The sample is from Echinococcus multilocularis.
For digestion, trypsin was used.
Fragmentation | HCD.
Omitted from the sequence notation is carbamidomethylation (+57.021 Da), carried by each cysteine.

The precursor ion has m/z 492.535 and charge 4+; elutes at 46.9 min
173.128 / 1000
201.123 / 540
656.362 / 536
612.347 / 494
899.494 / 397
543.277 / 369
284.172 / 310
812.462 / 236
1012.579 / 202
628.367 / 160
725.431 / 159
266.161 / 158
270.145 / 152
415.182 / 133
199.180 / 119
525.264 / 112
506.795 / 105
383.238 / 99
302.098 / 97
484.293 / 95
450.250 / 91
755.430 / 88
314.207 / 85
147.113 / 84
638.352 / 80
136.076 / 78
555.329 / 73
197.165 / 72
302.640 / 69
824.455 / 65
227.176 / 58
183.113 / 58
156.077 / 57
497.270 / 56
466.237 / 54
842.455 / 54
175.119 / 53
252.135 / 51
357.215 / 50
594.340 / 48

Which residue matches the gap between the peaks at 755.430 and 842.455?
The residue matching the gap of 87.025 is serine (S), residue mass 87.032.

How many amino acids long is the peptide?
19 amino acid residues.

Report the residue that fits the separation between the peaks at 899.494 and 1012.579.
A residue mass of 113.084, that of leucine or isoleucine (L/I), matches the observed gap of 113.085.

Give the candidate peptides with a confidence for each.
1) KLDADLVSILSSLGATVHK - near certain, 99%

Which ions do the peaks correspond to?
internal SI-CO: 173.128
internal SI: 201.123
b6: 656.362
y6: 612.347
y9: 899.494
b5: 543.277
y2: 284.172
y8: 812.462
y10: 1012.579
a6: 628.367
y7: 725.431
y2-H2O: 266.161
internal LDAD: 415.182
internal IL-CO: 199.180
b5-H2O: 525.264
y10++: 506.795
y3: 383.238
internal DAD: 302.098
y4: 484.293
y9++: 450.250
b7: 755.430
internal SIL: 314.207
y1: 147.113
b6-H2O: 638.352
y5: 555.329
b8-H2O: 824.455
internal IL: 227.176
internal SI-H2O: 183.113
b8: 842.455
b3: 357.215
y6-H2O: 594.340

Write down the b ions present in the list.
b3, b5, b6, b7 and b8.

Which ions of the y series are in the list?
y1, y2, y3, y4, y5, y6, y7, y8, y9 and y10.

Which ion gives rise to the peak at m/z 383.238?
The ion at m/z 383.238 is y3, corresponding to the last 3 residues (VHK), charge 1+.